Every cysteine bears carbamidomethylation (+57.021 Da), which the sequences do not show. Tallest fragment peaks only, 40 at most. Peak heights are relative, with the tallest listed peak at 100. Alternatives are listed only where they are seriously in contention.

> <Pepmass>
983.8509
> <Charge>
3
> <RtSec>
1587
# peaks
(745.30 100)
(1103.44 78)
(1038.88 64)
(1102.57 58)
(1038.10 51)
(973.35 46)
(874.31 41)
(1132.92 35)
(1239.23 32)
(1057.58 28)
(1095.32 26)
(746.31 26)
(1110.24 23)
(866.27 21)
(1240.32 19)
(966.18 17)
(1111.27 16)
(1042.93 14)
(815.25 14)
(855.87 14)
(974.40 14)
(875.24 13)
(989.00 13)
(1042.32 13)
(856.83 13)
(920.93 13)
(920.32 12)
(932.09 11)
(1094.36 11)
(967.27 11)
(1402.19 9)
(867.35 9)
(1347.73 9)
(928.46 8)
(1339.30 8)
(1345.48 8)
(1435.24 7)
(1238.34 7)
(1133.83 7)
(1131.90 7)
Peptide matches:
* AAIGPNTGAILMEPVQGEGGIVEPPAGYLK: 0.60
* another sequence or form: 0.40
Observed mass: 2948.531 Da
Matched peaks: 745.30 (y7); 874.31 (y8); 973.35 (y9); 855.87 (y17^2); 920.32 (y18^2); 1042.93 (y20^2); 1347.73 (y27^2); 866.27 (b10); 989.00 (b21^2); 1038.88 (b22^2); 1103.44 (b23^2); 1345.48 (b28^2); 1402.19 (b29^2); 746.31 (y7 isotope); 867.35 (b10 isotope); 974.40 (y9 isotope)

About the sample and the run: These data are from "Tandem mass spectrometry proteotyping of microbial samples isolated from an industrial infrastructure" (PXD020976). enzyme=trypsin. Instrument | LTQ Orbitrap. Expect fragment mass errors of up to 0.5 m/z.